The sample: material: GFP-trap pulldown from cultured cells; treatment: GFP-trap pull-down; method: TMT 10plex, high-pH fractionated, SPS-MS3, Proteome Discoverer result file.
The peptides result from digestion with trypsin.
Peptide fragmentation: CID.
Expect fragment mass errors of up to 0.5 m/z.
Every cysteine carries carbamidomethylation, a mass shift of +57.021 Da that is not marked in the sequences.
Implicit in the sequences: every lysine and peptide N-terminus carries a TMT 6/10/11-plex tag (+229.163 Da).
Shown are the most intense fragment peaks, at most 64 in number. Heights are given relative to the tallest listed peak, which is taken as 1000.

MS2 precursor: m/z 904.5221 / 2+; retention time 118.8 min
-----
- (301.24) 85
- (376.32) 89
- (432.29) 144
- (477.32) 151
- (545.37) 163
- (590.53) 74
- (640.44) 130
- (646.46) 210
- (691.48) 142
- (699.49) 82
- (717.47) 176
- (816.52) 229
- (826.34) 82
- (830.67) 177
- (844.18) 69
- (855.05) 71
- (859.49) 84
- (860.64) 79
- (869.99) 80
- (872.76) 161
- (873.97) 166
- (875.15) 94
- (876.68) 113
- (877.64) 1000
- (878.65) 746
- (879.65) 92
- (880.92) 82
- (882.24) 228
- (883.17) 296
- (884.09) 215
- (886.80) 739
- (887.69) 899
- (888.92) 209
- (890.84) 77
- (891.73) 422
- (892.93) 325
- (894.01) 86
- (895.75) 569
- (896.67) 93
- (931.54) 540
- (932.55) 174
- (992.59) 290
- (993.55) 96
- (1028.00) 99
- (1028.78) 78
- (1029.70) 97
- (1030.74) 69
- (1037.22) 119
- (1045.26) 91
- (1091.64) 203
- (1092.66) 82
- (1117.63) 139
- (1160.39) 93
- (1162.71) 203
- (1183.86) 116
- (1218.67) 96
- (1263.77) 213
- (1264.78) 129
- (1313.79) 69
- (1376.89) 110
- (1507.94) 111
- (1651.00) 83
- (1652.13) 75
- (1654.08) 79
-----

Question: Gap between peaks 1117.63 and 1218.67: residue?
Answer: The difference is 101.04, which corresponds to threonine (T), residue mass 101.05.

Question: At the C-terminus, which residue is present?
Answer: It is lysine (K).

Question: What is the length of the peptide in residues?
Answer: Length: 12 residues.

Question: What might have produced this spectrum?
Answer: AMLTAVDWTLTK
Match probability: 99%

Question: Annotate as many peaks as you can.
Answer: b1 = 301.24; y1 = 376.32; b2 = 432.29; y2 = 477.32; b3 = 545.37; y3 = 590.53; b4 = 646.46; y4 = 691.48; b5-H2O = 699.49; b5 = 717.47; b6 = 816.52; y5-H2O = 859.49; y5 = 877.64; p-H2O^2 = 895.75; b7 = 931.54; b7 iso1 = 932.55; y6 = 992.59; y6 iso1 = 993.55; y7 = 1091.64; y7 iso1 = 1092.66; b8 = 1117.63; y8 = 1162.71; b9 = 1218.67; y9 = 1263.77; y9 iso1 = 1264.78; b10-H2O = 1313.79; y10 = 1376.89; y11 = 1507.94

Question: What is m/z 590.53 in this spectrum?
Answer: m/z 590.53 is identified as y3, representing the last 3 residues (LTK), charge 1+.